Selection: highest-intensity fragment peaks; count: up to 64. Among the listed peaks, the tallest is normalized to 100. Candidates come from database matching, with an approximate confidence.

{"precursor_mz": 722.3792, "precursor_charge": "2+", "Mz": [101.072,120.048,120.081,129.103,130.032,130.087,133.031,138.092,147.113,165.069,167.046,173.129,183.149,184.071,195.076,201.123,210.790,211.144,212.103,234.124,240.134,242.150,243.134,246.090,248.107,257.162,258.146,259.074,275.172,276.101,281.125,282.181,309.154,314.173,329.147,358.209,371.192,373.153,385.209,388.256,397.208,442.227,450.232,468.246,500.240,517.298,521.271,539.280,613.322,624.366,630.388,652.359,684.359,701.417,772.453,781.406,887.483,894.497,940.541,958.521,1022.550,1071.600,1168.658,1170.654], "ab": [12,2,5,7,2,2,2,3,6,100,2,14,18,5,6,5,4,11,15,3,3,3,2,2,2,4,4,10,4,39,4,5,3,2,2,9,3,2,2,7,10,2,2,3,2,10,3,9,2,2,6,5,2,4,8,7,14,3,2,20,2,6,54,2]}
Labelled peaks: y1+ +K at 147.113, y2+ +Q at 275.172, y3+ +L at 388.256, y4+ +E at 517.298, y5+ +I at 630.388, y6+ +A at 701.417, y7+ +A at 772.453, y8+ +D at 887.483, y9+ +A at 958.521, y10+ +L at 1071.600, y11+ +P at 1168.658, b2+ +M(ox)Q at 276.101, b3+ +P at 373.153, y1-H2O+ at 129.103, y1-NH3+ at 130.087, y2-H2O+ at 257.162, y2-NH3+ at 258.146, b2-CH4SO+ at 212.103, b2-NH3+ at 259.074, b3-CH4SO+ at 309.154, a1+ at 120.048, a2+ at 248.107, internal PLA at 282.181, internal AIE at 314.173, internal ADAA at 329.147, internal ELQ at 371.192, internal AAIE at 385.209, internal PLAD at 397.208, internal PLADA at 468.246, internal PLADAA at 539.280, immonium Q at 101.072
Peptide call: M(ox)QPLADAAIELQK, 99%
PTMs: oxidation on M1 | Formula: C62H106N16O21S | Theoretical neutral mass: 1442.7439 Da | Precursor error: -0.0 ppm | Bonds covered: 11 of 12 | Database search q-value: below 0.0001 | Protein's organism: Bacillus subtilis | Precursor neutral mass: 1442.744 Da | Order not shown by the fragments: M1-Q2

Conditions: The analysed material came from Bacillus subtilis subsp. subtilis str. 168. Proteins were cut into peptides with trypsin. Measured on Q Exactive.